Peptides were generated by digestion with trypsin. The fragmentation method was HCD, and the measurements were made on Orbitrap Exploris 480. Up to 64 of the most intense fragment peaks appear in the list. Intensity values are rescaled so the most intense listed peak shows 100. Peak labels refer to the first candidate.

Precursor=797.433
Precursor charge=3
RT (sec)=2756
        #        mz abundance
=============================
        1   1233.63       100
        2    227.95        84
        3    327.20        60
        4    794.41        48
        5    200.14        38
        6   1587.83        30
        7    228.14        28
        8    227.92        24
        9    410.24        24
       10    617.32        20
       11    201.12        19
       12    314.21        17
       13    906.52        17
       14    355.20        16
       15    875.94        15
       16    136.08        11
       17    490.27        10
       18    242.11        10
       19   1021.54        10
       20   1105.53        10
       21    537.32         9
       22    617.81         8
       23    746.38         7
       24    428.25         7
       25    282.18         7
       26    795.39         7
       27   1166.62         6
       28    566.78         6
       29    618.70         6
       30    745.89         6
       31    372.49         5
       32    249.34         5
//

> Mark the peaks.
136.08 is imm Y | 200.14 is a2 | 201.12 is internal VT | 228.14 is b2 | 242.11 is internal PSG | 314.21 is internal LVT | 327.20 is b3 | 355.20 is internal PSGI | 410.24 is b4-H2O | 428.25 is b4 | 537.32 is y4 | 617.32 is y10++ | 745.89 is y13++ | 794.41 is y14++ | 875.94 is y15++ | 906.52 is y7 | 1021.54 is y8 | 1233.63 is y10 | 1587.83 is y14

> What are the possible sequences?
NLVTVLYPSGIPDDQLQAYRK (99%)